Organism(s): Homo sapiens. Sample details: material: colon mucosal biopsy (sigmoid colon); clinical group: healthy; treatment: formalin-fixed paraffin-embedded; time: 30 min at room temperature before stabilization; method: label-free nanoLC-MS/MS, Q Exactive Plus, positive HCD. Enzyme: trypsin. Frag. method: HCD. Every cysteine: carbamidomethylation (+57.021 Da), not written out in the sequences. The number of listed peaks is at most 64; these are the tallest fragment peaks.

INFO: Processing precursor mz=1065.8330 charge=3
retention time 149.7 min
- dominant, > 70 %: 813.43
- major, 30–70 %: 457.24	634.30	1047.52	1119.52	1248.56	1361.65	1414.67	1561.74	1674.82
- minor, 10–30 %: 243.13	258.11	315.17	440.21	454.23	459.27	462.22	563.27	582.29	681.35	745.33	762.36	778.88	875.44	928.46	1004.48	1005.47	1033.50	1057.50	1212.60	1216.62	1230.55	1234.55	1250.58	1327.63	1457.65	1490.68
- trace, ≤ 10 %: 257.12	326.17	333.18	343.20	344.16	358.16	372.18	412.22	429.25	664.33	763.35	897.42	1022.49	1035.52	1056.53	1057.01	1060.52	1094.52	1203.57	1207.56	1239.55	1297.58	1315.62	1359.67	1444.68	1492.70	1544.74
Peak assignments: 333.18 [y3 +DAK], 462.22 [y4 +E], 563.27 [y5 +T], 634.30 [y6 +A], 762.36 [y7 +Q], 875.44 [y8 +L], 1004.48 [y9 +E], 1119.52 [y10 +D], 1248.56 [y11 +E], 1361.65 [y12 +L], 1490.68 [y13 +E], 1234.55 [b10], 315.17 [y3-H2O], 745.33 [y7-NH3], 1230.55 [y11-H2O], 440.21 [b4-H2O], 343.20 [TQL internal], 358.16 [LED internal], 372.18 [LEE internal]
Suggested sequence: (carb)-ALETQMEEMKTQLEELEDELQATEDAK (0.85); or something unlisted (0.15)
Modifications: carbamylation on the N-terminus; Calculated monoisotopic mass: 3194.4483 Da; Error: +9.0 ppm; Source protein: Myosin-11 (MYH11, P35749); Residues: 1536-1562